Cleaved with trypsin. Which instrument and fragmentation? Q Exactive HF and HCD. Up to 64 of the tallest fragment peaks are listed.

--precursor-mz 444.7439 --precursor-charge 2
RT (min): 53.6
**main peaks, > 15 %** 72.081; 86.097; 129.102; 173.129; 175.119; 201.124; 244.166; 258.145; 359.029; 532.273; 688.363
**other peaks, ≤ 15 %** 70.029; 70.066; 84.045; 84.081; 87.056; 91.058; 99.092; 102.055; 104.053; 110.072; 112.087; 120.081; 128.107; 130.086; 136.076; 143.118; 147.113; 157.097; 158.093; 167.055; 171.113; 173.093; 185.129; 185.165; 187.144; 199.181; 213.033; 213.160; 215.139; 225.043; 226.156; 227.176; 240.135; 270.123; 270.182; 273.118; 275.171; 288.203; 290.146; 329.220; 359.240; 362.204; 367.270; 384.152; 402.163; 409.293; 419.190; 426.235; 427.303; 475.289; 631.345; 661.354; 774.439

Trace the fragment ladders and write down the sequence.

The precursor at m/z 444.7439, charge 2+, has a neutral mass of 887.473 Da.

For the y series, read from the C-terminus and start from water plus a proton (19.018):
y1 175.119: +156.101 = R
y2 290.146: +115.027 = D
y3 419.190: +129.044 = E
y4 532.273: +113.083 = L/I
y5 631.345: +99.072 = V
y6 688.363: +57.018 = G
Gap from the last y ion to MH+: 200.12 = possibly L/I + S, or T + V

b-ion ladder, read starting at the N-terminus, from a single proton (1.007):
b2 201.124: +200.117 = possibly L/I + S, or T + V
b3 258.145: +57.021 = G

Together the steps give [200.117]GVLEDR, with each open stretch written as its mass. Any L could be I.

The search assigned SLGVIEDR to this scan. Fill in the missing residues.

200.117 Da is SL, whose residues add up to 200.116.
The peptide's calculated mass is 887.471 Da.

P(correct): 99%
Labelled peaks: {"72.081": "imm V", "84.045": "imm E-H2O", "86.097": "imm L/I", "102.055": "imm E", "112.087": "imm R-NH3", "129.102": "int(GV-CO)", "143.118": "int(LG-CO)", "157.097": "int(GV)", "158.093": "y1-NH3", "171.113": "int(LG)", "173.129": "a2", "175.119": "y1", "185.165": "int(VI-CO)", "201.124": "b2", "213.160": "int(VI)", "240.135": "b3-H2O", "258.145": "b3", "270.182": "int(LGV)", "273.118": "y2-NH3", "290.146": "y2", "402.163": "y3-NH3", "419.190": "y3", "532.273": "y4", "631.345": "y5", "688.363": "y6"}